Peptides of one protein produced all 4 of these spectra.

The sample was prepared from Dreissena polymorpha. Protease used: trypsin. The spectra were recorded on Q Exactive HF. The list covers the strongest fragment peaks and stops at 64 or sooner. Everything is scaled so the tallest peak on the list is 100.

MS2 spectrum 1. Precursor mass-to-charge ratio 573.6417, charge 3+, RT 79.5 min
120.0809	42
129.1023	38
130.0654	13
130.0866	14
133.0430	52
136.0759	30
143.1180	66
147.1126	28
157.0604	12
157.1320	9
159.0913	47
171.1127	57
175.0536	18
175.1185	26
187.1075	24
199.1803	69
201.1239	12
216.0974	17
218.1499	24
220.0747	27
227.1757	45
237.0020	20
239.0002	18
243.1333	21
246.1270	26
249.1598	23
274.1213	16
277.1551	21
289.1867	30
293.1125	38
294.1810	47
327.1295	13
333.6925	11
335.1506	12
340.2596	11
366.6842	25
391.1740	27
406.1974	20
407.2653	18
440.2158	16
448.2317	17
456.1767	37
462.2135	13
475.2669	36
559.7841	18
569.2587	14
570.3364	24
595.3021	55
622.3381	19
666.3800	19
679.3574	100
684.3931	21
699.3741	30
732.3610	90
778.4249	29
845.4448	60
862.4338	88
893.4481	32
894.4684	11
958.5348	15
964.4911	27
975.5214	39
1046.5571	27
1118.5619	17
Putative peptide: LIIENTAADVGFWAAK (confident, 99%)
Assigned peaks: 147.1126: y1 +K, 218.1499: y2 +A, 289.1867: y3 +A, 475.2669: y4 +W, 622.3381: y5 +F, 679.3574: y6 +G, 778.4249: y7 +V, 893.4481: y8 +D, 964.4911: y9 +A, 227.1757: b2 +LI, 340.2596: b3 +I, 684.3931: b6 +ENT, 129.1023: y1-H2O, 130.0866: y1-NH3, 201.1239: y2-NH3, 1118.5619: y11-H2O, 559.7841: y11-H2O^2, 666.3800: b6-H2O, 199.1803: a2, 391.1740: internal-GFW, 462.2135: internal-GFWA, 120.0809: immonium F, 159.0913: immonium W

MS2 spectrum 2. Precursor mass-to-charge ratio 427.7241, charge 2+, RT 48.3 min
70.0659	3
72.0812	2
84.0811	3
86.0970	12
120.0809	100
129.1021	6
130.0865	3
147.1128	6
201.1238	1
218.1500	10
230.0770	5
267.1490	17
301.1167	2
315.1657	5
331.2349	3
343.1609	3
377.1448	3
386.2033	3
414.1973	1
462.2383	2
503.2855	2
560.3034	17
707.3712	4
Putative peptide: FFGGDIAK (confident, 99%)
Assigned peaks: 147.1128: y1 +K, 218.1500: y2 +A, 331.2349: y3 +I, 503.2855: y5 +GD, 560.3034: y6 +G, 707.3712: y7 +F, 129.1021: y1-H2O, 130.0865: y1-NH3, 201.1238: y2-NH3, 267.1490: a2, 230.0770: internal-GGD, 343.1609: internal-GGDI, 377.1448: internal-FGGD, 84.0811: immonium K-NH3, 86.0970: immonium L/I, 120.0809: immonium F

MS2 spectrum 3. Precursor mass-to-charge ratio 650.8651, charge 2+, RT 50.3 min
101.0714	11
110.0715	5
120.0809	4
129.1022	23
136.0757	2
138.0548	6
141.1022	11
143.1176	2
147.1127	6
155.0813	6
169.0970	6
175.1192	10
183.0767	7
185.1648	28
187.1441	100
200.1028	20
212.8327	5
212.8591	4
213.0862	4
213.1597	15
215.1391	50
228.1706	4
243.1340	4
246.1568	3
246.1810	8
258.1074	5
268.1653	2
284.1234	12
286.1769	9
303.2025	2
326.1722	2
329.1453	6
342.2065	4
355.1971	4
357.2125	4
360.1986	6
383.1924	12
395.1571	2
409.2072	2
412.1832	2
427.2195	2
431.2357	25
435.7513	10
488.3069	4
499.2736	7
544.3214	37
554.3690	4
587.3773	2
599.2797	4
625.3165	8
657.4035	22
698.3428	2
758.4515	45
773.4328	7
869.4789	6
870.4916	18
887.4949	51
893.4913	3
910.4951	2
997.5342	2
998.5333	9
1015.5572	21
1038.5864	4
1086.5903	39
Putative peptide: TLAQETIIANAR (confident, 99%)
Assigned peaks: 175.1192: y1 +R, 246.1568: y2 +A, 360.1986: y3 +N, 431.2357: y4 +A, 544.3214: y5 +I, 657.4035: y6 +I, 758.4515: y7 +T, 887.4949: y8 +E, 1015.5572: y9 +Q, 1086.5903: y10 +A, 215.1391: b2 +TL, 286.1769: b3 +A, 870.4916: b8, 869.4789: y8-H2O, 997.5342: y9-H2O, 998.5333: y9-NH3, 499.2736: y9-H2O^2, 268.1653: b3-H2O, 187.1441: a2, 200.1028: internal-AQ, 258.1074: internal-QE, 329.1453: internal-AQE, 101.0714: immonium Q
Further peaks fit a co-eluting peptide: VIVKNPDGSPAPGEVIEVK (3+), giving 147.1127: y1, 213.1597: b2, 246.1810: y2, 488.3069: y4, 554.3690: b5, 587.3773: y5, 910.4951: b9, 1038.5864: y10

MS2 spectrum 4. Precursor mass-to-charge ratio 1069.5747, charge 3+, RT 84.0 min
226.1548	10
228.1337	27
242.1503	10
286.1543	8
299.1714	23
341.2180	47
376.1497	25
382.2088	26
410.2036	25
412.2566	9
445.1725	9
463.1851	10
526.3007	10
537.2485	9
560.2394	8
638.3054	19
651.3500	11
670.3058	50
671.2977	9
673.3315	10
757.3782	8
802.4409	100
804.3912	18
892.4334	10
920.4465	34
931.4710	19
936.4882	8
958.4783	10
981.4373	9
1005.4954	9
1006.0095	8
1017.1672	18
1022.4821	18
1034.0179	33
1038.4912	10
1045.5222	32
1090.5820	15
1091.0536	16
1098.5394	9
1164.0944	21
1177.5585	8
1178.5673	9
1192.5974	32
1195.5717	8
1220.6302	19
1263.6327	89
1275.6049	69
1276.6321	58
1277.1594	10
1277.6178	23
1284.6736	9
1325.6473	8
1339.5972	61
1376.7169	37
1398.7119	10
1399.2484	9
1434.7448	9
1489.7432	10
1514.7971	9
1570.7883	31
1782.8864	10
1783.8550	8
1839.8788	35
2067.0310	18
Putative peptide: IVQAGGIQLFLGGIGPDGHIAFNEPGSSLVSR (confident, 99%)
Assigned peaks: 802.4409: y8, 931.4710: y9 +E, 1045.5222: y10 +N, 1192.5974: y11 +F, 1263.6327: y12 +A, 1376.7169: y13 +I, 757.3782: y14^2 +H, 1570.7883: y15 +G, 1782.8864: y17 +PD, 1839.8788: y18 +G, 920.4465: y18^2, 1005.4954: y20^2 +GI, 2067.0310: y21 +G, 1034.0179: y21^2, 1164.0944: y23^2 +FL, 1220.6302: y24^2 +L, 1284.6736: y25^2 +Q, 341.2180: b3 +IVQ, 412.2566: b4 +A, 526.3007: b6 +GG, 228.1337: internal-VQ, 242.1503: internal-IQ, 299.1714: internal-VQA

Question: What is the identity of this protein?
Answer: Glucosamine-6-phosphate isomerase (DPMN_115620, A0A9D4QTI7).

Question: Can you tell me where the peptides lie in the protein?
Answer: LIIENTAADVGFWAAK (3-18), IVQAGGIQLFLGGIGPDGHIAFNEPGSSLVSR (125-156), TLAQETIIANAR (161-172), FFGGDIAK (173-180).

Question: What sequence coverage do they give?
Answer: The peptides cover 68 of the 270 residues, i.e. 25%.